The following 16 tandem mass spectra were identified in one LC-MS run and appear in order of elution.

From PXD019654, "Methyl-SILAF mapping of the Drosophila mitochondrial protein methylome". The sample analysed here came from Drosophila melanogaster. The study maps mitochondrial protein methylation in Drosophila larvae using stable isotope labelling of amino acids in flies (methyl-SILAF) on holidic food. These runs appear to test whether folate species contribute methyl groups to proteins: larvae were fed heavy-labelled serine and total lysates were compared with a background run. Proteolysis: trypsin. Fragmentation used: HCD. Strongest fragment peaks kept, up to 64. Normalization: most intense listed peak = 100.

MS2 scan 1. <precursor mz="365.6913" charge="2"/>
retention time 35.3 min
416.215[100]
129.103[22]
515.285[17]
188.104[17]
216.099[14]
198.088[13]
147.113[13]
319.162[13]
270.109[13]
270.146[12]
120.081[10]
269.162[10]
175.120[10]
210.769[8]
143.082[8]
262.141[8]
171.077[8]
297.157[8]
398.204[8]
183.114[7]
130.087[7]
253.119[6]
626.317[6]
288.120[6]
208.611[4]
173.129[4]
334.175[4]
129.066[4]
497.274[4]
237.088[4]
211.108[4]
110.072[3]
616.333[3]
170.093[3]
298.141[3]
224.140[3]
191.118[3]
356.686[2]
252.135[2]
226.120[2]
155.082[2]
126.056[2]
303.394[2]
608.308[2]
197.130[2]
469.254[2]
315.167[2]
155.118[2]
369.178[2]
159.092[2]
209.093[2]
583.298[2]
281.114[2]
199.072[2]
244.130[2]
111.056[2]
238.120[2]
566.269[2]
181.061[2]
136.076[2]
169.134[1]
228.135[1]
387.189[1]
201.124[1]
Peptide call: NTVPGDK
Certainty: confident
Modifications: none; Bonds covered: 6 of 6
Peak annotations: y1 (147.11) | y2 (262.14) | y3 (319.16) | y4 (416.22) | y4^2+ (208.61) | y5 (515.29) | y6 (616.33) | b2 (216.10) | b3 (315.17) | y1-H2O (129.10) | y1-NH3 (130.09) | y2-H2O (244.13) | y4-H2O (398.20) | y5-H2O (497.27) | b2-H2O (198.09) | b2-NH3 (199.07) | b3-H2O (297.16) | b3-NH3 (298.14) | a2 (188.10) | precursor-H2O^2+ (356.69) | int(PG) (155.08) | int(VP-CO) (169.13) | int(TV-CO) (173.13) | int(TV-H2O) (183.11) | int(VP) (197.13) | int(TV) (201.12) | int(PGD) (270.11) | int(VPGD) (369.18)

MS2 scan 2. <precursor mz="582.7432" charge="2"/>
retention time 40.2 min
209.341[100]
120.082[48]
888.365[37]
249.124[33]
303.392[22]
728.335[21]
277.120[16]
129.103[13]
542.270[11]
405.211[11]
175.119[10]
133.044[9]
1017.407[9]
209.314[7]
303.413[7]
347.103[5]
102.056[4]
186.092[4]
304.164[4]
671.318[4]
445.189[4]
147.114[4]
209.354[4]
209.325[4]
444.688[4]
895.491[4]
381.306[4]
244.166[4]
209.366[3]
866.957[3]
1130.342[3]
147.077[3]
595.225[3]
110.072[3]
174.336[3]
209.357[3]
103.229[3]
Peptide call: FEC(cam)GEHTER
Certainty: confident
Modifications: carbamidomethylation on C3; Bonds covered: 8 of 8
Peak annotations: y1 (175.12) | y2 (304.16) | y3 (405.21) | y4 (542.27) | y5 (671.32) | y6 (728.34) | y7 (888.37) | y7^2+ (444.69) | y8 (1017.41) | b2 (277.12) | a2 (249.12) | int(EC(cam)G) (347.10) | imm(E) (102.06) | imm(H) (110.07) | imm(F) (120.08) | imm(C(cam)) (133.04) | y7^2+ iso1 (445.19)

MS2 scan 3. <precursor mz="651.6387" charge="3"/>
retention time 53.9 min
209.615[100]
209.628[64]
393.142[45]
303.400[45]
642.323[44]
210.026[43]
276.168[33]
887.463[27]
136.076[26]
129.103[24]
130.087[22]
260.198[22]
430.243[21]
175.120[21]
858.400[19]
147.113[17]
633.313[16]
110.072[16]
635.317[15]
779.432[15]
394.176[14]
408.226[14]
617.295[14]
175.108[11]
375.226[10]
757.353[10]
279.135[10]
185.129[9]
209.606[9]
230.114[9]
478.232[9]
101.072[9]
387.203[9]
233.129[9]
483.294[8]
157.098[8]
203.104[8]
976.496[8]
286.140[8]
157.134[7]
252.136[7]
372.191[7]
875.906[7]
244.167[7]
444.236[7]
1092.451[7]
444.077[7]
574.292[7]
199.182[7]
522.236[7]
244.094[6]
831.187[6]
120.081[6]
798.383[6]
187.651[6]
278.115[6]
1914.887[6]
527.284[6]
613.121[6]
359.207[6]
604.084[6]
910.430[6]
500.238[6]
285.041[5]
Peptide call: TTTTHGQHYQYLQC(cam)SK
Certainty: fairly confident
Modifications: carbamidomethylation on C14; Bonds covered: 6 of 15
Peak annotations: y1 (147.11) | y3 (394.18) | y4 (522.24) | y5 (635.32) | y6 (798.38) | y14^2+ (875.91) | b2 (203.10) | y1-H2O (129.10) | y1-NH3 (130.09) | b3-H2O (286.14) | a2 (175.11) | imm(Q) (101.07) | imm(H) (110.07) | imm(Y) (136.08)

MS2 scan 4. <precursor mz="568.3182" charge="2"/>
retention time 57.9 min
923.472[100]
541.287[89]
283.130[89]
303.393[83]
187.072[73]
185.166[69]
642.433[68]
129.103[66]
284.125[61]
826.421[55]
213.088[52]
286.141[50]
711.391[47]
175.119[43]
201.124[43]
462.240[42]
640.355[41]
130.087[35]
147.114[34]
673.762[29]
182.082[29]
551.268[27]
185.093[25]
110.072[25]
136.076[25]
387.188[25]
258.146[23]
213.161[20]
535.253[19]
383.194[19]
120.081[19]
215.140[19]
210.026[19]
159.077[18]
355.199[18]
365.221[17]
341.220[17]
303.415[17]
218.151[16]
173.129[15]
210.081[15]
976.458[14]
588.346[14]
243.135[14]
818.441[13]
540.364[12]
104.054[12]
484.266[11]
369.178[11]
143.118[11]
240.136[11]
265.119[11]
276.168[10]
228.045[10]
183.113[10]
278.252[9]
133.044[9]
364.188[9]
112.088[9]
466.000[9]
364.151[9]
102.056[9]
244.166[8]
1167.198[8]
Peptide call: VLPDAVGAHTR
Certainty: confident
Modifications: none; Bonds covered: 8 of 10
Peak annotations: y1 (175.12) | y2 (276.17) | y4 (484.27) | y5 (541.29) | y6 (640.36) | y7 (711.39) | y8 (826.42) | y9 (923.47) | y9^2+ (462.24) | b2 (213.16) | a2 (185.17) | int(PDA) (284.13) | int(DAV) (286.14) | int(PDAV) (383.19) | imm(H) (110.07) | imm(R-NH3) (112.09)

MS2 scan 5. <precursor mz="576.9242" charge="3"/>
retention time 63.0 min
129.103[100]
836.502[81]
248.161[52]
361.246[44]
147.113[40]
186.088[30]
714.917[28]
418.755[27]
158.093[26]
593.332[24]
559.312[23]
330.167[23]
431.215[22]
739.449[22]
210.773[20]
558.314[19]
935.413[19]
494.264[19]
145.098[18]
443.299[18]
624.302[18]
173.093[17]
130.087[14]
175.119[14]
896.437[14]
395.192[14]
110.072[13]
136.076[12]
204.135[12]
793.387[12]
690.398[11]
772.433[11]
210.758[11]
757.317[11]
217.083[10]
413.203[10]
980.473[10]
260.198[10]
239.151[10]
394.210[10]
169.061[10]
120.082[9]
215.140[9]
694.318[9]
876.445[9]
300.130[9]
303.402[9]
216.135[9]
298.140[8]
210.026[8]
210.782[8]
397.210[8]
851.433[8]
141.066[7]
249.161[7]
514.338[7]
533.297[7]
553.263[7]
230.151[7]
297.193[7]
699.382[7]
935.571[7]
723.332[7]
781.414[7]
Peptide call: SKYYDHPDGEDAFGK
Certainty: fairly confident
Modifications: none; Bonds covered: 5 of 14
Peak annotations: y1 (147.11) | y2 (204.14) | y7 (723.33) | y9 (935.41) | y13^2+ (757.32) | b2 (216.14) | y1-H2O (129.10) | y1-NH3 (130.09) | imm(H) (110.07) | imm(F) (120.08) | imm(Y) (136.08)

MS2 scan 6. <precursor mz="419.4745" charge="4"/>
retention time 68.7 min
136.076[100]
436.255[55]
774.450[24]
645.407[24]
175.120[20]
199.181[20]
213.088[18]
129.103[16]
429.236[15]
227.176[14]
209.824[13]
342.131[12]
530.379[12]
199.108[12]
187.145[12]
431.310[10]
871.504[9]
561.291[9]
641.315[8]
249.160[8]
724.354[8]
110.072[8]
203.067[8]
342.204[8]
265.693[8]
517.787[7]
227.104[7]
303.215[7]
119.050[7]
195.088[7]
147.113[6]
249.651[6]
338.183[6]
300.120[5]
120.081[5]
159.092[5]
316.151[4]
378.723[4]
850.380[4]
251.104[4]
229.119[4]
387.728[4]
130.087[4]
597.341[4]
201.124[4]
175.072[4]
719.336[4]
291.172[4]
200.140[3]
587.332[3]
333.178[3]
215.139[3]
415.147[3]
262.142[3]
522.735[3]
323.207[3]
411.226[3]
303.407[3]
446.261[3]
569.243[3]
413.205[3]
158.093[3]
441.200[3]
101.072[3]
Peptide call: LLDSPDYPEDVKKR
Certainty: confident
Modifications: none; Bonds covered: 11 of 13
Peak annotations: y1 (175.12) | y2 (303.22) | y3 (431.31) | y4 (530.38) | y4^2+ (265.69) | y5 (645.41) | y5^2+ (323.21) | y6 (774.45) | y6^2+ (387.73) | y7 (871.50) | y7^2+ (436.26) | y7^3+ (291.17) | y8^2+ (517.79) | b2 (227.18) | b3 (342.20) | b4 (429.24) | b6 (641.32) | y1-NH3 (158.09) | y6-H2O^2+ (378.72) | b4-H2O (411.23) | a2 (199.18) | int(DS-CO) (175.07) | int(PE-CO) (199.11) | int(LD-CO) (201.12) | int(DS) (203.07) | int(PD) (213.09) | int(PE) (227.10) | int(LD) (229.12) | int(DSP) (300.12) | int(LDS) (316.15) | int(PED) (342.13) | int(LDSP) (413.21) | int(DSPD) (415.15) | int(PEDV) (441.20) | imm(Y) (136.08)

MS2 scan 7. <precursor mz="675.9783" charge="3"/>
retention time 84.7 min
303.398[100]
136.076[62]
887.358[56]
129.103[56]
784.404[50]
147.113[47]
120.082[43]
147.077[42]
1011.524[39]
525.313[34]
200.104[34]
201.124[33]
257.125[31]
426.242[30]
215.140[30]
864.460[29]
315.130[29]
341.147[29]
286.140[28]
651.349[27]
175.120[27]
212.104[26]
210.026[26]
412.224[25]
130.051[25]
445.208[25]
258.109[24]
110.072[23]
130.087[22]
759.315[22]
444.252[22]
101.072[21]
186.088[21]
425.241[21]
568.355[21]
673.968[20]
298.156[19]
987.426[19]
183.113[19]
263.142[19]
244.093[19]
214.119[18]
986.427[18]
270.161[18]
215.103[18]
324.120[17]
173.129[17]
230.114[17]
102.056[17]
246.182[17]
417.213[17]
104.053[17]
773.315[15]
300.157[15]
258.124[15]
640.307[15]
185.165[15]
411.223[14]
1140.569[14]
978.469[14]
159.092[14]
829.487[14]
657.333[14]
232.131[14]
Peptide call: NAEVEDTPALVNSSC(cam)YEK
Certainty: fairly confident
Modifications: carbamidomethylation on C15; Bonds covered: 7 of 17
Peak annotations: y1 (147.11) | y6 (773.32) | y7 (887.36) | y8 (986.43) | b2 (186.09) | b3 (315.13) | b7 (759.32) | y1-H2O (129.10) | y1-NH3 (130.09) | imm(E) (102.06) | imm(Y) (136.08) | y8 iso1 (987.43)
Another precursor seems to contribute: NPEFNVNYQVK (2+, m/z 676.34): b2 (212.10) | y2 (246.18) | b3 (341.15) | y5 (651.35) | y7 (864.46) | y8 (1011.52) | y9 (1140.57)

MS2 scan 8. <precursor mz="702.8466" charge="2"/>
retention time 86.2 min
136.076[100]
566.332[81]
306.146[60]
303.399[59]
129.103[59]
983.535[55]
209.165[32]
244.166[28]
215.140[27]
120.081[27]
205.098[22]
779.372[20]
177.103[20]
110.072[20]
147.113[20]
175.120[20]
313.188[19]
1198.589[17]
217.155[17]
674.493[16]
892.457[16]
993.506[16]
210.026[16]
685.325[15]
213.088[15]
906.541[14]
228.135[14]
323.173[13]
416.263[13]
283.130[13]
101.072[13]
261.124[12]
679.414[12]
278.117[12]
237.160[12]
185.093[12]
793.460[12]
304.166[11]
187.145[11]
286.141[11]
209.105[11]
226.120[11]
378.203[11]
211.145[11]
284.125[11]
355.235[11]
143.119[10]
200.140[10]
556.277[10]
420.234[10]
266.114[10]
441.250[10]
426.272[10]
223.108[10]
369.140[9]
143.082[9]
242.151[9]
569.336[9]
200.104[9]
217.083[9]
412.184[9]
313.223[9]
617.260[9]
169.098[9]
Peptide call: DPAQTLGGDFNAAK
Certainty: fairly confident
Modifications: none; Bonds covered: 6 of 13
Peak annotations: y1 (147.11) | y8 (779.37) | y9 (892.46) | y10 (993.51) | b2 (213.09) | b3 (284.13) | b4 (412.18) | y1-H2O (129.10) | y2-H2O (200.14) | b3-H2O (266.11) | a2 (185.09) | imm(Q) (101.07) | imm(F) (120.08)

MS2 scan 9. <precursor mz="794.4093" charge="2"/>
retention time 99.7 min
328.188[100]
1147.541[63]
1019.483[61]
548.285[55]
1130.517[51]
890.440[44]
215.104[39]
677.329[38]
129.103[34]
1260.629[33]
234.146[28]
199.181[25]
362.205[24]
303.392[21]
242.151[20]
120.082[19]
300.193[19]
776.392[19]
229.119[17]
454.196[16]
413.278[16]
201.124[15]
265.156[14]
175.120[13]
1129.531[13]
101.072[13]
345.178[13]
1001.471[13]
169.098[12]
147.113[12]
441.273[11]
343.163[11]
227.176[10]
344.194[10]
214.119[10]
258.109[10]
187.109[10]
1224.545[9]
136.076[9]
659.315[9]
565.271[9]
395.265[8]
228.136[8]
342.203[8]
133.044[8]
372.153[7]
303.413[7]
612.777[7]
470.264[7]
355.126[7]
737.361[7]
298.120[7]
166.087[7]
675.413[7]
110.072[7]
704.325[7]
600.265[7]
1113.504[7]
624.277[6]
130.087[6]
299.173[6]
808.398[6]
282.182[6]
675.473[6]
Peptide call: VDIIQENVEWQSK
Certainty: confident
Modifications: none; Bonds covered: 11 of 12
Peak annotations: y1 (147.11) | y2 (234.15) | y3 (362.21) | y4 (548.29) | y5 (677.33) | y6 (776.39) | y7 (890.44) | y8 (1019.48) | y9 (1147.54) | y10 (1260.63) | b2 (215.10) | b3 (328.19) | b4 (441.27) | y1-H2O (129.10) | y1-NH3 (130.09) | y3-H2O (344.19) | y3-NH3 (345.18) | y5-H2O (659.32) | y8-H2O (1001.47) | y9-H2O (1129.53) | y9-NH3 (1130.52) | y9-H2O^2+ (565.27) | a2 (187.11) | a3 (300.19) | a4 (413.28) | int(II-CO) (199.18) | int(DI-CO) (201.12) | int(NV) (214.12) | int(II) (227.18) | int(DI) (229.12) | int(IQ) (242.15) | int(QE) (258.11) | int(DII) (342.20) | int(ENV) (343.16) | int(QEN) (372.15) | int(DIIQ) (470.26) | imm(Q) (101.07)

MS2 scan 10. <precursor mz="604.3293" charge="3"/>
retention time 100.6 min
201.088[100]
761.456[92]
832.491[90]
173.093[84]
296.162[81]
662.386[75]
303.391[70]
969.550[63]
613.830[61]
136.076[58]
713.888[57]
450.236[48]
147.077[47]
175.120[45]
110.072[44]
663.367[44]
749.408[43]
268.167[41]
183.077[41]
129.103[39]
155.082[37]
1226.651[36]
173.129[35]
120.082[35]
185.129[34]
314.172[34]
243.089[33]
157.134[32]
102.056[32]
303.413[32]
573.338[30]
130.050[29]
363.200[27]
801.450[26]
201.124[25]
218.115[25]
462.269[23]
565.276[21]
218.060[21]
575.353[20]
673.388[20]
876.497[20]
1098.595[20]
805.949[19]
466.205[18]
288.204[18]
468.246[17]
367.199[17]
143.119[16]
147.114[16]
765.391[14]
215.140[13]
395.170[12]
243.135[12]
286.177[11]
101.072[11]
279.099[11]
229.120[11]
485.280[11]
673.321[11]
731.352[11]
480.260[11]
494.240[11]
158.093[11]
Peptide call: EALATVGAEHAVSLVSTR
Certainty: confident
Modifications: none; Bonds covered: 14 of 17
Peak annotations: y1 (175.12) | y3 (363.20) | y4 (462.27) | y5 (575.35) | y6 (662.39) | y7 (761.46) | y8 (832.49) | y9 (969.55) | y9^2+ (485.28) | y10 (1098.60) | y12 (1226.65) | y12^2+ (613.83) | y13^2+ (663.37) | y14^2+ (713.89) | y15^2+ (749.41) | y16^2+ (805.95) | b2 (201.09) | b3 (314.17) | y1-NH3 (158.09) | b2-H2O (183.08) | b3-H2O (296.16) | b4-H2O (367.20) | b5-H2O (468.25) | a1 (102.06) | a2 (173.09) | a3 (286.18) | int(AL-CO) (157.13) | int(TV-CO) (173.13) | int(AL) (185.13) | int(TV) (201.12) | int(GAEH) (395.17) | imm(H) (110.07)

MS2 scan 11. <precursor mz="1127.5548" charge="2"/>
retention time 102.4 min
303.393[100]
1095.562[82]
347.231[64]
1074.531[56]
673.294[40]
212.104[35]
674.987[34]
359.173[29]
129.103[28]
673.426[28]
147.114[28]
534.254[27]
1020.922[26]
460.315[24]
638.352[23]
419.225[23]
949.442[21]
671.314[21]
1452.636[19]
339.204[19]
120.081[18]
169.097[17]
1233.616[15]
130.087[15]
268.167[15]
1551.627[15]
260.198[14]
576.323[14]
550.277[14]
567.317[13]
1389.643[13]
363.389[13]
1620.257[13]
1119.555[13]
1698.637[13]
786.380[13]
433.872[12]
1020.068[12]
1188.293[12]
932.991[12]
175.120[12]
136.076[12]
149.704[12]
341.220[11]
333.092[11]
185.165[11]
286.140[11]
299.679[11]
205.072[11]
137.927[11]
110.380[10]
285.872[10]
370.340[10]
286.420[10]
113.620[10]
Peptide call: TREGNDLYNEM(ox)IEGGVISLK
Certainty: fairly confident
Modifications: oxidation on M11; Bonds covered: 9 of 19
Peak annotations: y1 (147.11) | y2 (260.20) | y3 (347.23) | y4 (460.32) | y7 (673.43) | b6 (673.29) | b7 (786.38) | b8 (949.44) | b12 (1452.64) | y1-H2O (129.10) | y1-NH3 (130.09) | precursor-CH4SO^2+ (1095.56) | imm(Y) (136.08)

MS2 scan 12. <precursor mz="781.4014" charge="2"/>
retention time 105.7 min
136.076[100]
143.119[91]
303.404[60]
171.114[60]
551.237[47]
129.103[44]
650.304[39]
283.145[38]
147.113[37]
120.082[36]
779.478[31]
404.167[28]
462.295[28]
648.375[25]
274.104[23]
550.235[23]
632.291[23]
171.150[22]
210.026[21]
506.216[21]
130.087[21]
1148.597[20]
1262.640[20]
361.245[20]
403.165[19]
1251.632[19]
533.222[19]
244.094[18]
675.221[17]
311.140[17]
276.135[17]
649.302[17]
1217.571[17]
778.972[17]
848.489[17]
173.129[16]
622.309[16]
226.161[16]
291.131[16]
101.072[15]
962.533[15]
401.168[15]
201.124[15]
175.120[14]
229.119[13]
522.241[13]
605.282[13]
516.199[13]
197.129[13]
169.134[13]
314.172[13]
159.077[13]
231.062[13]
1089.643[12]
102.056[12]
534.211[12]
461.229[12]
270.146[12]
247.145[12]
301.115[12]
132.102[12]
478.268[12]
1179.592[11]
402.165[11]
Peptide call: AVENGENSLWTTLK
Certainty: confident
Modifications: none; Bonds covered: 9 of 13
Peak annotations: y1 (147.11) | y3 (361.25) | y4 (462.30) | y5 (648.38) | y7 (848.49) | y8 (962.53) | y10 (1148.60) | y11 (1262.64) | b2 (171.11) | y1-H2O (129.10) | y1-NH3 (130.09) | a2 (143.12) | int(ENG) (301.12) | imm(E) (102.06)

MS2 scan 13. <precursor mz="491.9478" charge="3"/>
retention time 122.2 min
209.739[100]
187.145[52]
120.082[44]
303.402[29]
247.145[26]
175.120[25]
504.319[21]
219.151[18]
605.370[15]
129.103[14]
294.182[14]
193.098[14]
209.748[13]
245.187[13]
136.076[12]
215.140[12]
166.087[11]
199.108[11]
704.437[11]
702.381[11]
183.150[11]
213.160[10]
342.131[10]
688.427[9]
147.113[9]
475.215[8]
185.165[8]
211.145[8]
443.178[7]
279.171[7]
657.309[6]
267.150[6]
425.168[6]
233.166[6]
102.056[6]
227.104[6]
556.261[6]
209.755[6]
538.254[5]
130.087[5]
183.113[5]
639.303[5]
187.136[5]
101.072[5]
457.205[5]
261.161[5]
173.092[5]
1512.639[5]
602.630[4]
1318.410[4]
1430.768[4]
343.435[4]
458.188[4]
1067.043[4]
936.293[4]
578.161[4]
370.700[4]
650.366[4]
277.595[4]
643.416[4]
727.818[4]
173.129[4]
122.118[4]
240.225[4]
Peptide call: TLPEDTLVTPIFK
Certainty: confident
Modifications: none; Bonds covered: 8 of 12
Peak annotations: y1 (147.11) | y2 (294.18) | y4 (504.32) | y5 (605.37) | y6 (704.44) | b2 (215.14) | b5 (556.26) | b6 (657.31) | y1-H2O (129.10) | y1-NH3 (130.09) | b5-H2O (538.25) | b6-H2O (639.30) | a2 (187.15) | int(PED) (342.13) | int(PEDT) (443.18) | imm(E) (102.06) | imm(F) (120.08)

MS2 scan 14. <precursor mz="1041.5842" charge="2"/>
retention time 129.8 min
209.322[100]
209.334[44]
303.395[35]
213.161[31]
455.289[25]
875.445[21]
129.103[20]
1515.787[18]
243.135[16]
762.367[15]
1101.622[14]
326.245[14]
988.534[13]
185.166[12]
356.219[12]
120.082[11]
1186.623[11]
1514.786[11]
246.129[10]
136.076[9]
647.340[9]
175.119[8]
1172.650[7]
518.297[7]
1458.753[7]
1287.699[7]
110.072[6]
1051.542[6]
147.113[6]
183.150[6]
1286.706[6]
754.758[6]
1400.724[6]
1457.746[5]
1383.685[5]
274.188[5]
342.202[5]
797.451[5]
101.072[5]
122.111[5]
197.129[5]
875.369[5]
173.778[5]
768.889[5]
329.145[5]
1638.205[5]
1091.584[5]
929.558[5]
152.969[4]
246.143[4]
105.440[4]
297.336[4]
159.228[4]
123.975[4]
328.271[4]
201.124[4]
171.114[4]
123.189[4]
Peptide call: VILELGGNNALIIDESANVK
Certainty: confident
Modifications: none; Bonds covered: 15 of 19
Peak annotations: y1 (147.11) | y5 (518.30) | y6 (647.34) | y7 (762.37) | y8 (875.45) | y9 (988.53) | y10 (1101.62) | y11 (1172.65) | y12 (1286.71) | y13 (1400.72) | y14 (1457.75) | y15 (1514.79) | b2 (213.16) | b3 (326.25) | b4 (455.29) | y1-H2O (129.10) | a2 (185.17) | int(IID) (342.20) | int(ILE) (356.22) | y12 iso1 (1287.70) | y14 iso1 (1458.75) | y15 iso1 (1515.79)

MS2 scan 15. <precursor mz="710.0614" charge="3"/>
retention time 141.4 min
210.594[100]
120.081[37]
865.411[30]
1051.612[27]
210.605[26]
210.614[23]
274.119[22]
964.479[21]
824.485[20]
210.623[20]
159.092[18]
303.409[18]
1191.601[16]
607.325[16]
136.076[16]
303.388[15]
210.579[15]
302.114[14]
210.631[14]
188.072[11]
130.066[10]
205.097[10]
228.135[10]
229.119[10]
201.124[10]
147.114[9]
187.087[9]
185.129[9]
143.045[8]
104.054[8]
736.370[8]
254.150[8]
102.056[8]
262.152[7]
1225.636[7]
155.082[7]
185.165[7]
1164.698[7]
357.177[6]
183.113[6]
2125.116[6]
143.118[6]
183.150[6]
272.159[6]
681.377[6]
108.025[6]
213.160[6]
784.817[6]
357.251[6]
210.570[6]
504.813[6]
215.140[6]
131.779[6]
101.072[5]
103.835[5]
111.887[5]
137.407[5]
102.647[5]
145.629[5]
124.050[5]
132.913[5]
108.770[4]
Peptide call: RVPQMVLLGGIVEETMLSR
Certainty: fairly confident
Modifications: none; Bonds covered: 8 of 18
Peak annotations: y2 (262.15) | y5 (607.33) | y6 (736.37) | y7 (865.41) | y8 (964.48) | y11 (1191.60) | b7 (824.49) | b10 (1051.61) | b11 (1164.70) | int(LGG) (228.14) | imm(Q) (101.07) | imm(E) (102.06) | imm(M) (104.05)

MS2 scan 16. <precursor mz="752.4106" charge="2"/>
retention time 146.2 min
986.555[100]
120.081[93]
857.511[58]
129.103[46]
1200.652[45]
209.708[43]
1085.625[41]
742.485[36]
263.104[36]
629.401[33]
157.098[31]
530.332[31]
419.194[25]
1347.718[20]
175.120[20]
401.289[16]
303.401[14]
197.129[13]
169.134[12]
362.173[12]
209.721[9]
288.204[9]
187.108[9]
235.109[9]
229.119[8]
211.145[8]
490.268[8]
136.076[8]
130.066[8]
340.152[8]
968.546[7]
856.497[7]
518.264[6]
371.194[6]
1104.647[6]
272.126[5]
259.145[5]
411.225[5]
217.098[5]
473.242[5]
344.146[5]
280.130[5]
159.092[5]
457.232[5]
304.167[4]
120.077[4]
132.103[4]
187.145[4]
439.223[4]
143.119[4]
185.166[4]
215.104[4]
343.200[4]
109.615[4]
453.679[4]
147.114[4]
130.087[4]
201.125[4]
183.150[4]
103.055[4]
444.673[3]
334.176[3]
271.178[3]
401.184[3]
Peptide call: GVFDVEDLVELLR
Certainty: confident
Modifications: none; Bonds covered: 11 of 12
Peak annotations: y1 (175.12) | y2 (288.20) | y3 (401.29) | y4 (530.33) | y5 (629.40) | y6 (742.49) | y7 (857.51) | y8 (986.56) | y9 (1085.63) | y10 (1200.65) | y11 (1347.72) | b2 (157.10) | b3 (304.17) | b4 (419.19) | b5 (518.26) | y2-NH3 (271.18) | y8-H2O (968.55) | b4-H2O (401.18) | a2 (129.10) | a5 (490.27) | int(DV-CO) (187.11) | int(VE-CO) (201.13) | int(DV) (215.10) | int(VE) (229.12) | int(FD-CO) (235.11) | int(FD) (263.10) | int(DVE) (344.15) | int(VFD) (362.17) | int(VEDL) (457.23) | imm(F) (120.08)